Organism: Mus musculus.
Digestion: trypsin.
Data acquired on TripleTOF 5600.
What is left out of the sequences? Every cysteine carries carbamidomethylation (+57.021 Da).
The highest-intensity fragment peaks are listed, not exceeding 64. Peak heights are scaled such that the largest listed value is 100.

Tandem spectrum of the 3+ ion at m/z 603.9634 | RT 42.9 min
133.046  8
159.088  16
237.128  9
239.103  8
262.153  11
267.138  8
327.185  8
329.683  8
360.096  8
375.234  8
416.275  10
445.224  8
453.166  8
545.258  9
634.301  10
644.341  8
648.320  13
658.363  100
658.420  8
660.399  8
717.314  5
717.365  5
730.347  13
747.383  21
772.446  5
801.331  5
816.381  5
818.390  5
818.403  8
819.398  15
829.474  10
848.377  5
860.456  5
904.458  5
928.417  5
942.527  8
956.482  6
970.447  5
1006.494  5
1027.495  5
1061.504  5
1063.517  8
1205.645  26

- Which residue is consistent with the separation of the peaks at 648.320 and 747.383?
  The observed gap, 99.063, agrees with the residue mass of valine (V), 99.068.

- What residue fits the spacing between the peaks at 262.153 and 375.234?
  The match is leucine or isoleucine (L/I): gap 113.081, residue mass 113.084.

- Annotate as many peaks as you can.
  658.363	y5
747.383	b6
648.320	b5
730.347	b6-NH3
262.153	y2
1063.517	y9
375.234	y3
329.683	y5++
818.403	y6
1006.494	y8

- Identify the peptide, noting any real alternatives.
  - WYNLAVGSTCPWLSR [99%]

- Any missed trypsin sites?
  No site was missed.

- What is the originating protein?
  Protein AMBP (Ambp, Q07456), residues 43 to 57.

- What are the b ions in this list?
  b5 and b6.

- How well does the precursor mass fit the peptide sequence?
  The error is +0.9 ppm, given a calculated m/z of 603.9629.